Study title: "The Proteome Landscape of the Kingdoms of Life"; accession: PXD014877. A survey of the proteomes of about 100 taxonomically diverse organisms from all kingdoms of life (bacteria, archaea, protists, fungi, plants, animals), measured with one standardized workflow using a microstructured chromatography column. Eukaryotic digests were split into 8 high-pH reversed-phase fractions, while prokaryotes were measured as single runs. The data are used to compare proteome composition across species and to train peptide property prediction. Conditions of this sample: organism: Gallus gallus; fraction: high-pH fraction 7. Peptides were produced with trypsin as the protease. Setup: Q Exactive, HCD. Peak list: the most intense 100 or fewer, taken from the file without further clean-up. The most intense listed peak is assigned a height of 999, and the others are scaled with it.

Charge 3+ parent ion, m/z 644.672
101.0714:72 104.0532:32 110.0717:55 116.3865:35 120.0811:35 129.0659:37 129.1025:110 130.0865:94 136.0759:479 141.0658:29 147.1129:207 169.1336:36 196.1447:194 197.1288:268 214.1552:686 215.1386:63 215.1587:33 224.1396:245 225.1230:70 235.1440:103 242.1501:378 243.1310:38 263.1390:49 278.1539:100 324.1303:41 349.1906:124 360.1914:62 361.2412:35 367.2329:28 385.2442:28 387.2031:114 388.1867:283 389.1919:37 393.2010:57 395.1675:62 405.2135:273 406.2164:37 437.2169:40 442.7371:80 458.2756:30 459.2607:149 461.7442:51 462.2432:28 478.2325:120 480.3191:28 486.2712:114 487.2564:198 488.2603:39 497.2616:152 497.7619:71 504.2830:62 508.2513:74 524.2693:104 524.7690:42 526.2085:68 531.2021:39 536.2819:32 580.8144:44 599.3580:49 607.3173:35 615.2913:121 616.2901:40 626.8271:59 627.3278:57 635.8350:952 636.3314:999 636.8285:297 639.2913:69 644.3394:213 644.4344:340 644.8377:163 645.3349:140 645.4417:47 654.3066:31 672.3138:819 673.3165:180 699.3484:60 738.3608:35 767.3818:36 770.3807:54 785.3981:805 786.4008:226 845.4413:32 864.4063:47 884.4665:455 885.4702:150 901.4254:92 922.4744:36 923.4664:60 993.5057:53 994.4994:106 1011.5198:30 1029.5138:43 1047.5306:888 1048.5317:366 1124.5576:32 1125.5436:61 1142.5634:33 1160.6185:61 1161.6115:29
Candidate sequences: {"IENALK[Carbamidomethyl]TIQSASQQTDK": "about even, 40%"}
Measured neutral mass: 1930.994 Da
Fragment annotation: imm Q (101.0714), y1-H2O (129.1025), y1-NH3 (130.0865), y1 (147.1129), a2 (215.1386), b2-H2O (225.1230), b2 (243.1310), b5-NH3 (524.2693), y15^2+ (845.4413), y8 (864.4063)